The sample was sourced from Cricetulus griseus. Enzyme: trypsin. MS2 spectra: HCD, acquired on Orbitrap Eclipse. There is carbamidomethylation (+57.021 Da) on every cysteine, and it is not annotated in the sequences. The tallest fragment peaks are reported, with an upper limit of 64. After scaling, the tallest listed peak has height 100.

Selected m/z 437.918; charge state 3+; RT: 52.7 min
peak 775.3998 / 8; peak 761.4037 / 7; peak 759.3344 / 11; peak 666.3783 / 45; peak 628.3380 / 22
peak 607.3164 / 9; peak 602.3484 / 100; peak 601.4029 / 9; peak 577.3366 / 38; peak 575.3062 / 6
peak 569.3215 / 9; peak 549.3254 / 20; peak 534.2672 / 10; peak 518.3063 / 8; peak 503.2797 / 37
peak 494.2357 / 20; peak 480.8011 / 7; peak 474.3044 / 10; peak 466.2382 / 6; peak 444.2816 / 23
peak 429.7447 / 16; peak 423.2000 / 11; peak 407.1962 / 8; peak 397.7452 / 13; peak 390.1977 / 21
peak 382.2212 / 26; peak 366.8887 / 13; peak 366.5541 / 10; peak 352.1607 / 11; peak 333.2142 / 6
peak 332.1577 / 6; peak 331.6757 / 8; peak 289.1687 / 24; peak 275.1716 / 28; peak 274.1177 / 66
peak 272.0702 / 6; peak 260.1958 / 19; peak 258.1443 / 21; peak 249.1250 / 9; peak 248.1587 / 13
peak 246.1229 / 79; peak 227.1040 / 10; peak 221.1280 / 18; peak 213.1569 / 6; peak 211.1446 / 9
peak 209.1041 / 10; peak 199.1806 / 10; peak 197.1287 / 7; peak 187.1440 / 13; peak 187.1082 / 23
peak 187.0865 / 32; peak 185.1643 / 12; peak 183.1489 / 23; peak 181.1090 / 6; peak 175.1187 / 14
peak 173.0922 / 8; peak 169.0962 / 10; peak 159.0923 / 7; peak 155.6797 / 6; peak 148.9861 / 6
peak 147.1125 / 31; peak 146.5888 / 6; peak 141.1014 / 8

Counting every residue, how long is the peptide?
The peptide has 12 residues.

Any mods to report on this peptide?
No, nothing to report.

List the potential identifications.
1. DVHAALKPFSVK (firm)

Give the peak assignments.
147.1125 = y1 +K, 333.2142 = y3 +SV, 577.3366 = y5 +PF, 289.1687 = y5++, 480.8011 = y9++, 549.3254 = y10++ +H, 366.5541 = y10+++, 352.1607 = b3 +DVH, 423.2000 = b4 +A, 494.2357 = b5 +A, 607.3164 = b6 +L, 187.1082 = a2, 466.2382 = a5, 366.8887 = y10+++ iso1